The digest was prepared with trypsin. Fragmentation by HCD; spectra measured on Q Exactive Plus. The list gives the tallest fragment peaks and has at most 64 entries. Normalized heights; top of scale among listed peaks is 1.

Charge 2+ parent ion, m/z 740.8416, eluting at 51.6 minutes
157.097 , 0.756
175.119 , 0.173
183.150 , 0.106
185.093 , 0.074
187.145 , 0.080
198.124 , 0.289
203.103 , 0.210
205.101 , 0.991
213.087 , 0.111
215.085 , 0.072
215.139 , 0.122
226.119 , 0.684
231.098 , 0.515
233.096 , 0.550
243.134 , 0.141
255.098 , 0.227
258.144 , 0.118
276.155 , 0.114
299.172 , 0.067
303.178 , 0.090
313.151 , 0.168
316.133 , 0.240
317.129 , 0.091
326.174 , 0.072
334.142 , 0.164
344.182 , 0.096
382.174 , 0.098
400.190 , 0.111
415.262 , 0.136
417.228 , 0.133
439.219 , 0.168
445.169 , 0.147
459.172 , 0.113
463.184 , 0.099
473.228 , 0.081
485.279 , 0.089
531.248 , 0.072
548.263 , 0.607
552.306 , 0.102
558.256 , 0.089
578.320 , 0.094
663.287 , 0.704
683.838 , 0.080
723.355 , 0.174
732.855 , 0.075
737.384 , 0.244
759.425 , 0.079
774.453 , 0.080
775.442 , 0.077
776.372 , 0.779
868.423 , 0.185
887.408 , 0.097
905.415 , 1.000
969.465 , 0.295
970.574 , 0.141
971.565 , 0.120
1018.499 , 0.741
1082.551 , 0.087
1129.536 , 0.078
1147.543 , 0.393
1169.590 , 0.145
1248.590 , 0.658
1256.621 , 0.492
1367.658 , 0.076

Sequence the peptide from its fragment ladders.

The precursor has m/z 740.8416 and charge 2+, which gives a neutral mass of 1479.669 Da.

With water plus a proton (19.018) as the starting point, the y ladder from the C-terminus reads:
y1 175.119: +156.101 = R
y2 303.178: +128.059 = Q
y4 548.263: +245.085 = possibly M + N (order not shown)
y5 663.287: +115.024 = D
y6 776.372: +113.085 = L/I
y7 905.415: +129.043 = E
y8 1018.499: +113.084 = L/I
y9 1147.543: +129.044 = E
y10 1248.590: +101.047 = T
What is left from the last y ion to MH+: 232.09 = possibly M + T (order not shown)

b series, reading in from the N-terminus, initial value a proton (1.007):
b2 233.096: +232.089 = possibly M + T (order not shown)
b3 334.142: +101.046 = T
b4 463.184: +129.042 = E

Sequence with mass gaps: <gap 232.089>TELELD<gap 245.085>QR. Any L could be I.

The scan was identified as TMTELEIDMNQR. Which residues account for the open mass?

232.089 = TM (calculated 232.088)
245.085 = MN (calculated 245.083)
Calculated mass 1479.670 Da; observed 1479.669 Da.

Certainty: 99%
Identified fragments: y1 at 175.119 | internal TE-CO at 203.103 | a2 at 205.101 | internal TE-H2O at 213.087 | b2-H2O at 215.085 | internal EL-CO at 215.139 | internal TE at 231.098 | b2 at 233.096 | internal EL at 243.134 | y2 at 303.178 | b3-H2O at 316.133 | internal TEL-H2O at 326.174 | b3 at 334.142 | internal TEL at 344.182 | y3-NH3 at 400.190 | b4 at 463.184 | internal TELE at 473.228 | y4 at 548.263 | b5-H2O at 558.256 | y5 at 663.287 | y6 at 776.372 | y7-H2O at 887.408 | y7 at 905.415 | y8 at 1018.499 | y9-H2O at 1129.536 | y9 at 1147.543 | y10 at 1248.590